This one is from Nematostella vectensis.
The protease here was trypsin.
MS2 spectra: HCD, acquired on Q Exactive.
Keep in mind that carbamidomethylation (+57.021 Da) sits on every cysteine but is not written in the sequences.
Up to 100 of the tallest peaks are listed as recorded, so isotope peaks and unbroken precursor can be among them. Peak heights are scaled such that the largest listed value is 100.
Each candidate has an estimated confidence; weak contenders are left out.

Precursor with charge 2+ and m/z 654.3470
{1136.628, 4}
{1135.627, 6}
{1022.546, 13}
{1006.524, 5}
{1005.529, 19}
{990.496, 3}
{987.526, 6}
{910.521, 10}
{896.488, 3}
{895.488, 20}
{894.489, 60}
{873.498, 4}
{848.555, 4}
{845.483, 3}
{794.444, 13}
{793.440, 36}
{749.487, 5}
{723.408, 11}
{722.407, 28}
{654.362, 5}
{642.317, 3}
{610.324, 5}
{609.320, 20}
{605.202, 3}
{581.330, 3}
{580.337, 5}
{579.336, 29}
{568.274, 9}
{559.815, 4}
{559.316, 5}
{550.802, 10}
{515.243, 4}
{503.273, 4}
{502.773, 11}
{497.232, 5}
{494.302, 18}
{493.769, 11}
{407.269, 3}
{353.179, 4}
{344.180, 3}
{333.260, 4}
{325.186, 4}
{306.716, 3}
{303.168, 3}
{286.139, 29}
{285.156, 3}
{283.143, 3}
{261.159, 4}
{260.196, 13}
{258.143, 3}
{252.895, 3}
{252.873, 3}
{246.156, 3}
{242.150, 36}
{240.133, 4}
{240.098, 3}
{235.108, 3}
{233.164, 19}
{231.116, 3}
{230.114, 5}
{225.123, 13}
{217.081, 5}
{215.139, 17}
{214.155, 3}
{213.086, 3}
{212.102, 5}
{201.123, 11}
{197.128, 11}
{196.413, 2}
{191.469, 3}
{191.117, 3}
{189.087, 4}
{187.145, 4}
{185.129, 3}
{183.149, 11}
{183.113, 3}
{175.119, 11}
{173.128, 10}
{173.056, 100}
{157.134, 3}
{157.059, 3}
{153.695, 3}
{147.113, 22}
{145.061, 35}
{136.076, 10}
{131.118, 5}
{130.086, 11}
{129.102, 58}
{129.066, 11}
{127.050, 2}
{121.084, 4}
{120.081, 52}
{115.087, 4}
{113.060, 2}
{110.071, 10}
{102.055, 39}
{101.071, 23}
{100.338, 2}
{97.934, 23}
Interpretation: [Carbamyl]-ELQTALDSFLK (good, 90%)
Molecular formula: C58H94N14O20 | Mass error: +2.0 ppm | Intensity explained: 69% | Backbone bonds with an ion: 10 of 10 | Species: Nematostella vectensis | Observed mass: 1306.679 Da | Order not fixed by the main ion series: none
What each peak is:
ion	m/z
imm. Q	101.071
imm. E	102.055
imm. F	120.081
imm. F 13C	121.084
y1-18	129.102
y1-17	130.086
a1	145.061
y1	147.113
int AL-28	157.134
b1	173.056
int AL	185.129
int QT-18	212.102
int LQ-28	214.155
int QT	230.114
int FL-28	233.164
int SF	235.108
int LQ	242.150
a2	258.143
y2	260.196
int FL	261.159
b2	286.139
y3	407.269
y4	494.302
b4-18	497.232
y9-18^2+	502.773
y9-18^2+ 13C	503.273
b4	515.243
y10-18^2+	559.316
y10-18^2+ 13C	559.815
b5-18	568.274
y5	609.320
y5 13C	610.324
y6	722.407
y6 13C	723.408
y7	793.440
y7 13C	794.444
y8	894.489
y8 13C	895.488
y8 13C2	896.488
y9-17	1005.529
y9	1022.546
y10	1135.627
y10 13C	1136.628